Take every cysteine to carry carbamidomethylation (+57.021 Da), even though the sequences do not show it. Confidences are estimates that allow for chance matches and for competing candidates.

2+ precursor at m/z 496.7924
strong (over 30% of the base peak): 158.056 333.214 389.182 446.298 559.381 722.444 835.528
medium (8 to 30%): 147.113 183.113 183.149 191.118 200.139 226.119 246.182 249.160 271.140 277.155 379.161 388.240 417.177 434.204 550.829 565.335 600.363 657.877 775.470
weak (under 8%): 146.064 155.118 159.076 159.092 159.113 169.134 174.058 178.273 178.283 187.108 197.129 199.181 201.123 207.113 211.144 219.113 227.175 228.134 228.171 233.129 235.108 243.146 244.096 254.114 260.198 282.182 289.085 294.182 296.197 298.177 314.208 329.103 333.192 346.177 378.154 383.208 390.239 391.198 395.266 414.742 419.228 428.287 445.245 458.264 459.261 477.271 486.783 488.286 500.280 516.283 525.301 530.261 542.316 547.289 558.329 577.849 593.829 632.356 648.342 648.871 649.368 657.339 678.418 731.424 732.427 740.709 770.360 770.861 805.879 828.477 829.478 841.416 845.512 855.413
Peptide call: [Carbamyl]-NLYIISVK
How sure: likely
Measured neutral mass: 991.570 Da
Matched peaks: {"y1": 147.113, "b1": 158.056, "SV-28 internal": 159.113, "IS-18 internal": 183.113, "SV internal": 187.108, "II-28 internal": 199.181, "IS internal": 201.123, "II internal": 227.175, "y2-18": 228.171, "a2": 243.146, "y2": 246.182, "LY-28 internal": 249.160, "b2-17": 254.114, "b2": 271.140, "LY internal": 277.155, "IIS-18 internal": 296.197, "IIS internal": 314.208, "y3": 333.214, "LYI internal": 390.239, "b3-17": 417.177, "y4-18": 428.287, "b3": 434.204, "y4": 446.298, "YIIS internal": 477.271, "b4-17": 530.261, "b4": 547.289, "y5": 559.381, "y6": 722.444, "y7": 835.528}

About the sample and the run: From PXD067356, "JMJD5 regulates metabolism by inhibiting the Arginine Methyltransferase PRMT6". Species in the dataset: Homo sapiens and Mus musculus. Conditions of this sample: genotype: JMJD5 catalytically dead mutant. Protease: trypsin. The instrument was Orbitrap Fusion Lumos, and the fragmentation method was HCD.